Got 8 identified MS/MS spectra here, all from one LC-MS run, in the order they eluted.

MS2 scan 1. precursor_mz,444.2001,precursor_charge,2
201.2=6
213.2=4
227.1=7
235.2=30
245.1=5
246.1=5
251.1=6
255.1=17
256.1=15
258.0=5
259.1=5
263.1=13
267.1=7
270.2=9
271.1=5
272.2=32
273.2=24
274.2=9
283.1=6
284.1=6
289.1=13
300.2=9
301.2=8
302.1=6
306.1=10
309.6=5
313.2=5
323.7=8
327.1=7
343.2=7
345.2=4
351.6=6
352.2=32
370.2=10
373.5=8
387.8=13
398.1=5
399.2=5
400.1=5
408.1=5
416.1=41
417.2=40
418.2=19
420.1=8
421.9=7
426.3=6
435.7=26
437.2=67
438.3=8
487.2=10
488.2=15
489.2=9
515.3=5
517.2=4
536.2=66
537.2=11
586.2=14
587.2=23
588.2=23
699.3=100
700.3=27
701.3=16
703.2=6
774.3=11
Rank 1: GMYVMMR
Confidence in the match: firm, 99%
Alternative assignments: nothing close
Labelled peaks:
201.2=6 = ?
213.2=4 = ?
227.1=7 = ?
235.2=30 = ?
245.1=5 = ?
246.1=5 = ?
251.1=6 = ?
255.1=17 = ?
256.1=15 = ?
258.0=5 = ?
259.1=5 = ?
263.1=13 = ?
267.1=7 = ?
270.2=9 = ?
271.1=5 = ?
272.2=32 = ?
273.2=24 = ?
274.2=9 = ?
283.1=6 = ?
284.1=6 = ?
289.1=13 = y2-NH3
300.2=9 = ?
301.2=8 = ?
302.1=6 = ?
306.1=10 = y2
309.6=5 = ?
313.2=5 = ?
323.7=8 = ?
327.1=7 = ?
343.2=7 = ?
345.2=4 = ?
351.6=6 = ?
352.2=32 = b3
370.2=10 = ?
373.5=8 = ?
387.8=13 = ?
398.1=5 = ?
399.2=5 = ?
400.1=5 = ?
408.1=5 = ?
416.1=41 = y6^2
417.2=40 = ?
418.2=19 = ?
420.1=8 = y3-NH3
421.9=7 = ?
426.3=6 = ?
435.7=26 = ?
437.2=67 = y3
438.3=8 = y3 iso1
487.2=10 = ?
488.2=15 = ?
489.2=9 = ?
515.3=5 = ?
517.2=4 = ?
536.2=66 = y4
537.2=11 = y4 iso1
586.2=14 = ?
587.2=23 = ?
588.2=23 = ?
699.3=100 = y5
700.3=27 = y5 iso1
701.3=16 = ?
703.2=6 = ?
774.3=11 = ?

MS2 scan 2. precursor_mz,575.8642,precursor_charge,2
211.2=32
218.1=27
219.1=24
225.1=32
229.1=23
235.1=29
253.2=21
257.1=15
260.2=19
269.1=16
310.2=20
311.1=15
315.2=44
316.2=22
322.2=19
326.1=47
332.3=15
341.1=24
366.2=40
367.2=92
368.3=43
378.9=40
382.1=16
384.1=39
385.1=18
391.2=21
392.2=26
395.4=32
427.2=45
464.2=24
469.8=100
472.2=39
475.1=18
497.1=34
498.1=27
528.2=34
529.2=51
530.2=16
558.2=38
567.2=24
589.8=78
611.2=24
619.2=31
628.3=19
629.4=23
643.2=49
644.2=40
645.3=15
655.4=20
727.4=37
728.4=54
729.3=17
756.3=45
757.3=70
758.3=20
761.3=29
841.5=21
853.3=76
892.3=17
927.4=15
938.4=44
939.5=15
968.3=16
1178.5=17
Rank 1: AAAPIVVTLPAK
Confidence in the match: good, 90%
Alternative assignments: nothing close
Labelled peaks:
211.2=32 = ?
218.1=27 = y2
219.1=24 = ?
225.1=32 = ?
229.1=23 = ?
235.1=29 = ?
253.2=21 = ?
257.1=15 = ?
260.2=19 = ?
269.1=16 = ?
310.2=20 = ?
311.1=15 = ?
315.2=44 = y3
316.2=22 = ?
322.2=19 = ?
326.1=47 = ?
332.3=15 = ?
341.1=24 = ?
366.2=40 = ?
367.2=92 = ?
368.3=43 = ?
378.9=40 = ?
382.1=16 = ?
384.1=39 = ?
385.1=18 = ?
391.2=21 = ?
392.2=26 = ?
395.4=32 = ?
427.2=45 = ?
464.2=24 = ?
469.8=100 = ?
472.2=39 = ?
475.1=18 = ?
497.1=34 = ?
498.1=27 = ?
528.2=34 = ?
529.2=51 = y5
530.2=16 = y5 iso1
558.2=38 = ?
567.2=24 = ?
589.8=78 = ?
611.2=24 = ?
619.2=31 = ?
628.3=19 = y6
629.4=23 = ?
643.2=49 = ?
644.2=40 = ?
645.3=15 = ?
655.4=20 = ?
727.4=37 = y7
728.4=54 = ?
729.3=17 = ?
756.3=45 = ?
757.3=70 = ?
758.3=20 = ?
761.3=29 = ?
841.5=21 = ?
853.3=76 = ?
892.3=17 = ?
927.4=15 = ?
938.4=44 = ?
939.5=15 = ?
968.3=16 = ?
1178.5=17 = ?

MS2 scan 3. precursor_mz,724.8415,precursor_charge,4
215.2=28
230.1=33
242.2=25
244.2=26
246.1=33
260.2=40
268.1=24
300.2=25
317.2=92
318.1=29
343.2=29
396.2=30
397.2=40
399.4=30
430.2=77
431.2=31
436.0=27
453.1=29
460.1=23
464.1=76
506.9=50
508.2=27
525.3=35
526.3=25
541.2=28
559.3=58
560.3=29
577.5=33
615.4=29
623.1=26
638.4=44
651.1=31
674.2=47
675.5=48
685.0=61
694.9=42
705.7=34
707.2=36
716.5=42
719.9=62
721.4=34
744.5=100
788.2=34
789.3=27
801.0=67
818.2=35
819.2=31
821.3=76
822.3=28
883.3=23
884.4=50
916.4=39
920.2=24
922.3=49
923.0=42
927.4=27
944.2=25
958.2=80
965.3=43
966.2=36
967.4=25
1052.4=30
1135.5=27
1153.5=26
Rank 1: NSNHSYDFFETIKPAVEENDELAAR
Confidence in the match: good, 90%
Alternative assignments: nothing close
Labelled peaks:
215.2=28 = ?
230.1=33 = ?
242.2=25 = ?
244.2=26 = ?
246.1=33 = y2
260.2=40 = ?
268.1=24 = ?
300.2=25 = y3-NH3
317.2=92 = y3
318.1=29 = ?
343.2=29 = ?
396.2=30 = ?
397.2=40 = ?
399.4=30 = ?
430.2=77 = y4
431.2=31 = y4 iso1
436.0=27 = ?
453.1=29 = b4
460.1=23 = ?
464.1=76 = ?
506.9=50 = ?
508.2=27 = ?
525.3=35 = ?
526.3=25 = ?
541.2=28 = y5-H2O
559.3=58 = y5
560.3=29 = ?
577.5=33 = ?
615.4=29 = ?
623.1=26 = ?
638.4=44 = ?
651.1=31 = ?
674.2=47 = y6
675.5=48 = ?
685.0=61 = ?
694.9=42 = ?
705.7=34 = ?
707.2=36 = ?
716.5=42 = ?
719.9=62 = ?
721.4=34 = y13^2
744.5=100 = ?
788.2=34 = y7
789.3=27 = ?
801.0=67 = ?
818.2=35 = b7
819.2=31 = ?
821.3=76 = ?
822.3=28 = ?
883.3=23 = ?
884.4=50 = ?
916.4=39 = ?
920.2=24 = ?
922.3=49 = ?
923.0=42 = ?
927.4=27 = ?
944.2=25 = ?
958.2=80 = ?
965.3=43 = b8
966.2=36 = ?
967.4=25 = ?
1052.4=30 = ?
1135.5=27 = ?
1153.5=26 = ?

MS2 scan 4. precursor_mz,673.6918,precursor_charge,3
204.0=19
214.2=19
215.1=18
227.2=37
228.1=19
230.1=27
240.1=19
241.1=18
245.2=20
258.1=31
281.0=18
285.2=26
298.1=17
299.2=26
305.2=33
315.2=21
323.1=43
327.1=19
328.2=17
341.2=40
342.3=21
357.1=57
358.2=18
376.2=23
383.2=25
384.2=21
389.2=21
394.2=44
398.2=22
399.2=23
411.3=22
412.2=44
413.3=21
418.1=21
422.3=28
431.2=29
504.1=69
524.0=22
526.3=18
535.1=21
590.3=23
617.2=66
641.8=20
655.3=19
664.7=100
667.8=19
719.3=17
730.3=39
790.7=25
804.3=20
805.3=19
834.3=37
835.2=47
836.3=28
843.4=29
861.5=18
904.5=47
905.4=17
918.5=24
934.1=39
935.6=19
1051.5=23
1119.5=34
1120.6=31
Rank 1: QPNVIMLTAFGQEDVTKK
Confidence in the match: good, 90%
Alternative assignments: nothing close
Labelled peaks:
204.0=19 = ?
214.2=19 = ?
215.1=18 = ?
227.2=37 = ?
228.1=19 = ?
230.1=27 = ?
240.1=19 = ?
241.1=18 = ?
245.2=20 = ?
258.1=31 = ?
281.0=18 = ?
285.2=26 = ?
298.1=17 = ?
299.2=26 = ?
305.2=33 = ?
315.2=21 = ?
323.1=43 = b3-NH3
327.1=19 = ?
328.2=17 = ?
341.2=40 = ?
342.3=21 = ?
357.1=57 = ?
358.2=18 = ?
376.2=23 = y3
383.2=25 = ?
384.2=21 = ?
389.2=21 = ?
394.2=44 = ?
398.2=22 = ?
399.2=23 = ?
411.3=22 = a4
412.2=44 = ?
413.3=21 = ?
418.1=21 = ?
422.3=28 = b4-NH3
431.2=29 = ?
504.1=69 = ?
524.0=22 = ?
526.3=18 = y9^2
535.1=21 = ?
590.3=23 = y5
617.2=66 = ?
641.8=20 = b12-H2O^2
655.3=19 = ?
664.7=100 = ?
667.8=19 = precursor-H2O^3
719.3=17 = y6
730.3=39 = ?
790.7=25 = ?
804.3=20 = ?
805.3=19 = ?
834.3=37 = ?
835.2=47 = ?
836.3=28 = ?
843.4=29 = ?
861.5=18 = ?
904.5=47 = y8
905.4=17 = y8 iso1
918.5=24 = ?
934.1=39 = ?
935.6=19 = ?
1051.5=23 = y9
1119.5=34 = ?
1120.6=31 = ?

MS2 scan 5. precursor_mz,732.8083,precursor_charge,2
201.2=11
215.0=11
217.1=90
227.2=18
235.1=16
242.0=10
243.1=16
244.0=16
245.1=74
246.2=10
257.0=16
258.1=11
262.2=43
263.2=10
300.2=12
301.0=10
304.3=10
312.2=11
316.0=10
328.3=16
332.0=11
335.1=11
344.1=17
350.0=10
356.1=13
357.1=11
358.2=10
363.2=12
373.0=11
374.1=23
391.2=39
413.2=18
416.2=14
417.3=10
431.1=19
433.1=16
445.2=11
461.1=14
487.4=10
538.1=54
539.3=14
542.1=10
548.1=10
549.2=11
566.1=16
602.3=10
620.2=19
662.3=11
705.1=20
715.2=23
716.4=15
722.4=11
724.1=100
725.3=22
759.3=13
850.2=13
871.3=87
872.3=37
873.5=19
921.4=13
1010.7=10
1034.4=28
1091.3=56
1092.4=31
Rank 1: DEEGYFWFESR
Confidence in the match: firm, 99%
Alternative assignments: nothing close
Labelled peaks:
201.2=11 = ?
215.0=11 = ?
217.1=90 = a2
227.2=18 = ?
235.1=16 = ?
242.0=10 = ?
243.1=16 = ?
244.0=16 = ?
245.1=74 = b2
246.2=10 = ?
257.0=16 = ?
258.1=11 = ?
262.2=43 = y2
263.2=10 = ?
300.2=12 = ?
301.0=10 = ?
304.3=10 = ?
312.2=11 = ?
316.0=10 = ?
328.3=16 = ?
332.0=11 = ?
335.1=11 = ?
344.1=17 = ?
350.0=10 = ?
356.1=13 = b3-H2O
357.1=11 = ?
358.2=10 = ?
363.2=12 = ?
373.0=11 = ?
374.1=23 = b3
391.2=39 = y3
413.2=18 = ?
416.2=14 = ?
417.3=10 = ?
431.1=19 = b4
433.1=16 = ?
445.2=11 = ?
461.1=14 = ?
487.4=10 = ?
538.1=54 = y4
539.3=14 = y4 iso1
542.1=10 = ?
548.1=10 = ?
549.2=11 = ?
566.1=16 = ?
602.3=10 = ?
620.2=19 = ?
662.3=11 = ?
705.1=20 = ?
715.2=23 = ?
716.4=15 = ?
722.4=11 = ?
724.1=100 = ?
725.3=22 = ?
759.3=13 = ?
850.2=13 = ?
871.3=87 = y6
872.3=37 = y6 iso1
873.5=19 = ?
921.4=13 = ?
1010.7=10 = ?
1034.4=28 = y7
1091.3=56 = y8
1092.4=31 = y8 iso1

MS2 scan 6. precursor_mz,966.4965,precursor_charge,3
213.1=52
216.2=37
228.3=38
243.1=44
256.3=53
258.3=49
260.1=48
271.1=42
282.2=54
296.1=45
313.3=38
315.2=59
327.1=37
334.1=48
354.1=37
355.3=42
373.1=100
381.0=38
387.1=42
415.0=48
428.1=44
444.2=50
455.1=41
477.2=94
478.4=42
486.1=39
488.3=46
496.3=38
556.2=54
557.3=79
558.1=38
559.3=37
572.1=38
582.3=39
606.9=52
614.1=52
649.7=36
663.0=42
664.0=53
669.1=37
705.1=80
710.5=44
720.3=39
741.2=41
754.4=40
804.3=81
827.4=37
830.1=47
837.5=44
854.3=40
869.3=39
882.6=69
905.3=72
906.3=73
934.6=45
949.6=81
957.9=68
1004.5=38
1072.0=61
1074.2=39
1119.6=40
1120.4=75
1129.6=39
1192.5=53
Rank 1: VLC[+57.0215]LASGGGQQGPVLAAAGADVTVLDNSEK
Confidence in the match: good, 90%
Alternative assignments: nothing close
Labelled peaks:
213.1=52 = b2
216.2=37 = ?
228.3=38 = ?
243.1=44 = ?
256.3=53 = ?
258.3=49 = ?
260.1=48 = ?
271.1=42 = ?
282.2=54 = ?
296.1=45 = ?
313.3=38 = ?
315.2=59 = ?
327.1=37 = ?
334.1=48 = ?
354.1=37 = ?
355.3=42 = ?
373.1=100 = b3
381.0=38 = ?
387.1=42 = ?
415.0=48 = ?
428.1=44 = ?
444.2=50 = ?
455.1=41 = ?
477.2=94 = y4
478.4=42 = ?
486.1=39 = ?
488.3=46 = ?
496.3=38 = ?
556.2=54 = ?
557.3=79 = b5
558.1=38 = b5 iso1
559.3=37 = ?
572.1=38 = ?
582.3=39 = ?
606.9=52 = ?
614.1=52 = ?
649.7=36 = ?
663.0=42 = ?
664.0=53 = ?
669.1=37 = ?
705.1=80 = ?
710.5=44 = ?
720.3=39 = ?
741.2=41 = ?
754.4=40 = ?
804.3=81 = y7
827.4=37 = ?
830.1=47 = ?
837.5=44 = ?
854.3=40 = ?
869.3=39 = ?
882.6=69 = ?
905.3=72 = y8
906.3=73 = ?
934.6=45 = ?
949.6=81 = ?
957.9=68 = ?
1004.5=38 = y9
1072.0=61 = ?
1074.2=39 = ?
1119.6=40 = y10
1120.4=75 = ?
1129.6=39 = ?
1192.5=53 = ?

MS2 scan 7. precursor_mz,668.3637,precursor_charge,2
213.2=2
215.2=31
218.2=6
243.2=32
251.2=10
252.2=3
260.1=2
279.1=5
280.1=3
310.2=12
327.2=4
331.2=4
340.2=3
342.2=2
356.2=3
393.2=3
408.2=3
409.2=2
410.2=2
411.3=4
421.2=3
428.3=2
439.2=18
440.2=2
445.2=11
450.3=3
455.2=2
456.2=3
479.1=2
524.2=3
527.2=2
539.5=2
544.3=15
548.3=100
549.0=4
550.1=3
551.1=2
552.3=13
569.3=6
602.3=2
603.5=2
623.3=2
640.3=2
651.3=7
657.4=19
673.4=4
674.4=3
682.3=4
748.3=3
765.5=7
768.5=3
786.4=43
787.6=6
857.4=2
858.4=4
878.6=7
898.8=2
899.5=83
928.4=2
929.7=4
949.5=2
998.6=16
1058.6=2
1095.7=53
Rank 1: DYEAALASLAALK
Confidence in the match: firm, 99%
Alternative assignments: nothing close
Labelled peaks:
213.2=2 = ?
215.2=31 = ?
218.2=6 = ?
243.2=32 = y2-NH3
251.2=10 = a2
252.2=3 = ?
260.1=2 = y2
279.1=5 = b2
280.1=3 = ?
310.2=12 = ?
327.2=4 = ?
331.2=4 = y3
340.2=3 = ?
342.2=2 = ?
356.2=3 = ?
393.2=3 = ?
408.2=3 = b3
409.2=2 = ?
410.2=2 = ?
411.3=4 = ?
421.2=3 = ?
428.3=2 = ?
439.2=18 = ?
440.2=2 = ?
445.2=11 = ?
450.3=3 = ?
455.2=2 = ?
456.2=3 = ?
479.1=2 = b4
524.2=3 = ?
527.2=2 = ?
539.5=2 = ?
544.3=15 = ?
548.3=100 = ?
549.0=4 = ?
550.1=3 = ?
551.1=2 = ?
552.3=13 = ?
569.3=6 = ?
602.3=2 = y6
603.5=2 = ?
623.3=2 = ?
640.3=2 = ?
651.3=7 = ?
657.4=19 = ?
673.4=4 = y7
674.4=3 = ?
682.3=4 = ?
748.3=3 = ?
765.5=7 = ?
768.5=3 = y8-H2O
786.4=43 = y8
787.6=6 = y8 iso1
857.4=2 = ?
858.4=4 = ?
878.6=7 = ?
898.8=2 = ?
899.5=83 = ?
928.4=2 = y10
929.7=4 = ?
949.5=2 = ?
998.6=16 = ?
1058.6=2 = b11-H2O
1095.7=53 = ?

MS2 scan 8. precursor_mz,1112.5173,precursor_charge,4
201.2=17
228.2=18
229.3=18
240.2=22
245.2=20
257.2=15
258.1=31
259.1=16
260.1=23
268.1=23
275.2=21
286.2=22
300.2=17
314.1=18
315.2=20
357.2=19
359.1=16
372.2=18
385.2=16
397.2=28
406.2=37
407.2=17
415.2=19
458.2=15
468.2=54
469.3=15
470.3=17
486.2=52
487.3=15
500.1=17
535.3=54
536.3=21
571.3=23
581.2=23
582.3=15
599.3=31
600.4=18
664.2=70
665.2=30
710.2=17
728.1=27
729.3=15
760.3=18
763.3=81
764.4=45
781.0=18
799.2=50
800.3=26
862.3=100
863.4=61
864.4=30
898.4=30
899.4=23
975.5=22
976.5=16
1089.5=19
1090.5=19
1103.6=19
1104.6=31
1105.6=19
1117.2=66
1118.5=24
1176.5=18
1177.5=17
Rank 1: EGVEAIEAVGQEFDPNLHQAVMQAEDENYGSNIVVEEMQK
Confidence in the match: good, 90%
Alternative assignments: nothing close
Labelled peaks:
201.2=17 = ?
228.2=18 = ?
229.3=18 = ?
240.2=22 = ?
245.2=20 = ?
257.2=15 = y2-H2O
258.1=31 = a3
259.1=16 = ?
260.1=23 = ?
268.1=23 = b3-H2O or y4^2
275.2=21 = y2
286.2=22 = b3
300.2=17 = ?
314.1=18 = ?
315.2=20 = ?
357.2=19 = ?
359.1=16 = ?
372.2=18 = ?
385.2=16 = ?
397.2=28 = b4-H2O
406.2=37 = y3
407.2=17 = ?
415.2=19 = b4
458.2=15 = a5
468.2=54 = b5-H2O
469.3=15 = b5-H2O iso1
470.3=17 = ?
486.2=52 = b5
487.3=15 = b5 iso1
500.1=17 = ?
535.3=54 = y4
536.3=21 = y4 iso1
571.3=23 = a6
581.2=23 = b6-H2O
582.3=15 = ?
599.3=31 = b6
600.4=18 = ?
664.2=70 = y5
665.2=30 = y5 iso1
710.2=17 = b7-H2O
728.1=27 = b7
729.3=15 = b7 iso1
760.3=18 = ?
763.3=81 = y6
764.4=45 = y6 iso1
781.0=18 = ?
799.2=50 = b8
800.3=26 = b8 iso1
862.3=100 = y7
863.4=61 = y7 iso1
864.4=30 = ?
898.4=30 = b9
899.4=23 = ?
975.5=22 = y8
976.5=16 = y8 iso1
1089.5=19 = y9
1090.5=19 = ?
1103.6=19 = ?
1104.6=31 = ?
1105.6=19 = ?
1117.2=66 = b21^2
1118.5=24 = ?
1176.5=18 = y10
1177.5=17 = y10 iso1

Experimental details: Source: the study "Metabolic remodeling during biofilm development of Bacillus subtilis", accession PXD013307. organism=Bacillus subtilis subsp. subtilis NCIB 3610 = ATCC 6051 = DSM 10. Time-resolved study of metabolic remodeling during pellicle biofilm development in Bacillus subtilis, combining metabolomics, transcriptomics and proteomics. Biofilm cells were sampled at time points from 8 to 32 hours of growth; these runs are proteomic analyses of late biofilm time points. Experimental condition: strain: NCIB 3610; material: pellicle biofilm cells; time: 32 h. Peptides were produced with trypsin as the protease. Peptides were fragmented with HCD. The fragment scans are low resolution (about ±0.5 m/z).